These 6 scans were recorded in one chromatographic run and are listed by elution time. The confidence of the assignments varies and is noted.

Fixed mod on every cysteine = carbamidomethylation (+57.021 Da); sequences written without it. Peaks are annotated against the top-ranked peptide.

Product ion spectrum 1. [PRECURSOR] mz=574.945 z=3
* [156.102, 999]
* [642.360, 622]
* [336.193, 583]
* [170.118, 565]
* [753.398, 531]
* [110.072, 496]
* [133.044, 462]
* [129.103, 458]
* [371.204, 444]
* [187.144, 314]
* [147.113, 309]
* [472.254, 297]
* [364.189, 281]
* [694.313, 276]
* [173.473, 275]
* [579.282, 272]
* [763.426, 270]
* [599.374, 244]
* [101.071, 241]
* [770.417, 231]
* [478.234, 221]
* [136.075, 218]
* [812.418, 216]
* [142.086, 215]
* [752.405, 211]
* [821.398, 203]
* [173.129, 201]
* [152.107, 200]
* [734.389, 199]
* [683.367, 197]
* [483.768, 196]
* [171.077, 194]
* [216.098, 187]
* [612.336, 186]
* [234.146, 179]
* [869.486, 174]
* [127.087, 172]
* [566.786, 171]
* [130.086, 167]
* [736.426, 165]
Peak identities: {"y1": 147.113, "y2": 234.146, "y3": 371.204, "y4": 472.254, "y6": 642.360, "y7": 770.417, "y8": 869.486, "b2": 364.189, "b3": 478.234, "b4": 579.282, "b5": 694.313, "y1-H2O": 129.103, "y1-NH3": 130.086, "y7-H2O": 752.405, "y7-NH3": 753.398, "a1": 173.129, "a2": 336.193, "int. NT": 216.098, "immonium Q": 101.071, "immonium H": 110.072, "immonium C(cam)": 133.044, "immonium Y": 136.075}
ID: K(+72.02)YNTDCVQGLTHSK
ID confidence: leaning, 70%

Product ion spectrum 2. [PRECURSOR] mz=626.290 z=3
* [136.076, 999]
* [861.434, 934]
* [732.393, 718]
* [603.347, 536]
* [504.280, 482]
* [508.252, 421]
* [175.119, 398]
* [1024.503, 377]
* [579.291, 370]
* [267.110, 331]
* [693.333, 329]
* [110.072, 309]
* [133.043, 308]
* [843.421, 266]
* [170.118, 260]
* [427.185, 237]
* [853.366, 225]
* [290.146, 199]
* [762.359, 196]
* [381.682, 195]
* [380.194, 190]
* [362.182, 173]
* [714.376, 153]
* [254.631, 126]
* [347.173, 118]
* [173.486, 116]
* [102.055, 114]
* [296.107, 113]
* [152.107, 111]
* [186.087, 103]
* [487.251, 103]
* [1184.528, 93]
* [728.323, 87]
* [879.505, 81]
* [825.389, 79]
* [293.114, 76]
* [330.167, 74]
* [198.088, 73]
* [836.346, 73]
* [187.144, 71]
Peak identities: {"y1": 175.119, "y2": 290.146, "y3": 504.280, "y4": 603.347, "y5": 732.393, "y6": 861.434, "y7": 1024.503, "y8": 1184.528, "b2": 267.110, "b3": 380.194, "b4": 508.252, "b4(2+)": 254.631, "b5": 579.291, "b6": 693.333, "b6(2+)": 347.173, "b7": 853.366, "b7(2+)": 427.185, "y3-NH3": 487.251, "y5-H2O": 714.376, "y6-H2O": 843.421, "b3-H2O": 362.182, "b7-NH3": 836.346, "int. AN": 186.087, "int. YE": 293.114, "int. K(+86.04)D": 330.167, "immonium E": 102.055, "immonium H": 110.072, "immonium C(cam)": 133.043, "immonium Y": 136.076}
ID: HELQANCYEEVK(+86.04)DR
ID confidence: fairly confident, 90%

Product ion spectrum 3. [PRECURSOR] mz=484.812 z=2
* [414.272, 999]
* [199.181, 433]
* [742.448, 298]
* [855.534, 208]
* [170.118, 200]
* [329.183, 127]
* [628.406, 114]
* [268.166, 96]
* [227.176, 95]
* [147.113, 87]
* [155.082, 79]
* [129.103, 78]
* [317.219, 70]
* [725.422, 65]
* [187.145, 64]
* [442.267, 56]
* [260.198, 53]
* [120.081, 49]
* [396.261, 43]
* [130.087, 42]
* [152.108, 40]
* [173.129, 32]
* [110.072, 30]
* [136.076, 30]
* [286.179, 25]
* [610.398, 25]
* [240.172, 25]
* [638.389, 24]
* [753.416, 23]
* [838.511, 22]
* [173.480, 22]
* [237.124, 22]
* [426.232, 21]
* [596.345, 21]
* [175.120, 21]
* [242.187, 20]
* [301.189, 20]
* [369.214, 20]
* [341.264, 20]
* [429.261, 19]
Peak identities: {"y1": 147.113, "y2": 260.198, "y3": 317.219, "y4": 414.272, "y5": 628.406, "y6": 742.448, "y7": 855.534, "b2": 227.176, "y1-H2O": 129.103, "y1-NH3": 130.087, "y2-H2O": 242.187, "y4-H2O": 396.261, "y6-NH3": 725.422, "y7-NH3": 838.511, "a2": 199.181, "int. PG": 155.082, "int. PGL": 268.166, "int. NK(+86.04)-CO": 301.189, "int. NK(+86.04)": 329.183, "int. K(+86.04)PG": 369.214, "int. LNK(+86.04)": 442.267}
ID: ILNK(+86.04)PGLK
ID confidence: leaning, 75%
Competing matches: LLNK(+86.04)PGLK - doubtful, 10%

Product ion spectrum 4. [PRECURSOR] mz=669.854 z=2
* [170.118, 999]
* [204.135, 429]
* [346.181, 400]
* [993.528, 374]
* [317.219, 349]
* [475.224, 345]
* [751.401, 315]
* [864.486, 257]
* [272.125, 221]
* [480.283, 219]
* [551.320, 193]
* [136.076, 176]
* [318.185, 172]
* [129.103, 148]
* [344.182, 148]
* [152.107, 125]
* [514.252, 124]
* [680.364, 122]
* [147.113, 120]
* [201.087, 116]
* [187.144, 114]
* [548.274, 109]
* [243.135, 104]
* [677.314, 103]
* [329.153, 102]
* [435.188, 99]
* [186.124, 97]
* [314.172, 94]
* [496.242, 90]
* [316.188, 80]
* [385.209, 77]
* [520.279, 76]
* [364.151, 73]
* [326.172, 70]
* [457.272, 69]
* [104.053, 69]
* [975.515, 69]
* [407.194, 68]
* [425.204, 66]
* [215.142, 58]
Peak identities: {"y1": 147.113, "y2": 204.135, "y3": 317.219, "y4": 480.283, "y5": 551.320, "y6": 680.364, "y7": 751.401, "y8": 864.486, "y9": 993.528, "b2": 346.181, "b3": 475.224, "y1-H2O": 129.103, "y2-H2O": 186.124, "y9-H2O": 975.515, "b2-NH3": 329.153, "a2": 318.185, "int. AE": 201.087, "int. EI-CO": 215.142, "int. EI": 243.135, "int. AEA": 272.125, "int. EIA": 314.172, "int. K(+86.04)E-CO": 316.188, "int. K(+86.04)E-H2O": 326.172, "int. K(+86.04)E": 344.182, "int. EAY": 364.151, "int. IAEA": 385.209, "int. AEAY": 435.188, "immonium M": 104.053, "immonium Y": 136.076}
ID: MK(+86.04)EIAEAYLGK
ID confidence: fairly confident, 90%

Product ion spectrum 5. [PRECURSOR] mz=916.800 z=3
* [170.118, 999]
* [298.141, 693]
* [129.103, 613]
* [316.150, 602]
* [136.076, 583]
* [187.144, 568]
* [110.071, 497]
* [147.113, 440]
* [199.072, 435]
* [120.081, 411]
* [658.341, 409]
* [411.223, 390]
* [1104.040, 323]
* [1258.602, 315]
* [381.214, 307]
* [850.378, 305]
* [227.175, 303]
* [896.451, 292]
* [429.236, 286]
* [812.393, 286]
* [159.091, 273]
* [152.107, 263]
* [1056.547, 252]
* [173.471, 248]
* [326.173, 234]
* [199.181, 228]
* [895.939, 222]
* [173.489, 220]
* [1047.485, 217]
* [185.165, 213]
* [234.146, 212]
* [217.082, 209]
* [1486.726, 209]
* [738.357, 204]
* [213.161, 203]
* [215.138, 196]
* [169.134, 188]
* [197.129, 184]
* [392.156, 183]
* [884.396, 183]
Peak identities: {"y1": 147.113, "y2": 234.146, "y3": 381.214, "y8": 1056.547, "y10": 1258.602, "y15(2+)": 895.939, "y18(2+)": 1047.485, "y19(2+)": 1104.040, "b2": 217.082, "b3": 316.150, "b4": 429.236, "y1-H2O": 129.103, "b2-H2O": 199.072, "b3-H2O": 298.141, "b4-H2O": 411.223, "int. VL-CO": 185.165, "int. LI-CO": 199.181, "int. VL": 213.161, "int. LI": 227.175, "immonium H": 110.071, "immonium F": 120.081}
ID: ESVLIISTDPAHNISDAFDQK(+86.04)FSK
ID confidence: doubtful, 30%

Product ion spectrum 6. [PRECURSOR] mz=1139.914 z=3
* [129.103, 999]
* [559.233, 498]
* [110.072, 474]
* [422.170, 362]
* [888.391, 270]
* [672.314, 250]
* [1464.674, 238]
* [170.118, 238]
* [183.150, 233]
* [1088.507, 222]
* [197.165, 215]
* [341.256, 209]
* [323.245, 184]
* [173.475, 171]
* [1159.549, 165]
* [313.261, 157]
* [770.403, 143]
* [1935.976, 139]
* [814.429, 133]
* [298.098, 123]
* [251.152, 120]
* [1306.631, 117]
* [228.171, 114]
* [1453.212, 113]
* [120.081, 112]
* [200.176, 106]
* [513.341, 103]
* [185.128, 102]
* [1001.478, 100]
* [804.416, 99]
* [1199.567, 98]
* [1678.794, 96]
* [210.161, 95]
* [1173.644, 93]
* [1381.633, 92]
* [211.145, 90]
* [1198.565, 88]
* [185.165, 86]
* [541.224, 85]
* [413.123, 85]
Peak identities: {"y3": 422.170, "y4": 559.233, "y5": 672.314, "y7": 888.391, "y8": 1001.478, "y9": 1088.507, "y10": 1159.549, "y11": 1306.631, "y13": 1464.674, "y14": 1678.794, "b2": 228.171, "b3": 341.256, "b5": 513.341, "b11": 1173.644, "y1-H2O": 129.103, "y4-H2O": 541.224, "b2-H2O": 210.161, "b2-NH3": 211.145, "b3-H2O": 323.245, "b15-H2O(2+)": 804.416, "a2": 200.176, "a3": 313.261, "int. HL": 251.152, "int. HC": 298.098, "int. HCD": 413.123, "immonium H": 110.072, "immonium F": 120.081}
ID: KVITAFNDGLNHLDSLK(+86.04)GTFASLSELHCDK via the M+1 peak
ID confidence: doubtful, 30%
Competing matches: KVITAFNDGLN(+0.98)HLDSLK(+86.04)GTFASLSELHCDK - doubtful, 5%

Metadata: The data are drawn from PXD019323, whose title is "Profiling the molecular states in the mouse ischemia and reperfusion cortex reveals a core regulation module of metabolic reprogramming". Origin (species): Mus musculus. The study examines how lactate accumulating during the ischemia stage of ischemic stroke affects brain injury through protein lysine lactylation. Label-free proteome and lactylproteome profiling compared mouse ischemic cortex from sham mice, mice after 6 h ischemia, and mice after 1.5 h ischemia plus 24 h reperfusion, with three replicates per group. The protein sample was treated with trypsin for digestion. Instrument used: Q Exactive Plus. Fragmentation used: HCD.